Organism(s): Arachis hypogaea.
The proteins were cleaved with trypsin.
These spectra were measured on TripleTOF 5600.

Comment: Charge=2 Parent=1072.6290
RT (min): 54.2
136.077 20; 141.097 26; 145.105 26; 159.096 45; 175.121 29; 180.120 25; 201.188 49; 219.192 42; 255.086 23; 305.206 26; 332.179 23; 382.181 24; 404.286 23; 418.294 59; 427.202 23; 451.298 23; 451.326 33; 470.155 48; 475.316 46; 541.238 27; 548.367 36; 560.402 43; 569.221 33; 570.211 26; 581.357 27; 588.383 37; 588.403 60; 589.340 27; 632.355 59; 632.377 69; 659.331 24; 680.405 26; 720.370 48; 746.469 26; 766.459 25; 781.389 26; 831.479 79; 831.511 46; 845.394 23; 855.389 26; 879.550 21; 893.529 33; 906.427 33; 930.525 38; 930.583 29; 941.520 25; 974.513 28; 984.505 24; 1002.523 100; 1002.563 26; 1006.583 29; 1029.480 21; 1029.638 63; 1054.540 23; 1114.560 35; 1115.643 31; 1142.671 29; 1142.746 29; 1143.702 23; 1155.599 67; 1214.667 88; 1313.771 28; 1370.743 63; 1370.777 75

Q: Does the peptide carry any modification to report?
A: Yes, the peptide carries an iTRAQ 8-plex tag on the N-terminus.

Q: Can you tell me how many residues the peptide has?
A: Length: 18 residues.

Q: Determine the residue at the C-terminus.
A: Residue: arginine (R).

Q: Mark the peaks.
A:
175.121 y1
632.377 y6
1002.523 y10
1214.667 y12
1370.777 y14
418.294 b1
475.316 b2
588.403 b3
831.511 b5
930.583 b6
1029.638 b7
1142.746 b8
984.505 y10-18
560.402 a3

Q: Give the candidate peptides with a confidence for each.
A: [iTRAQ8plex]-IGLWGVVLPSADSTLVGR [99%]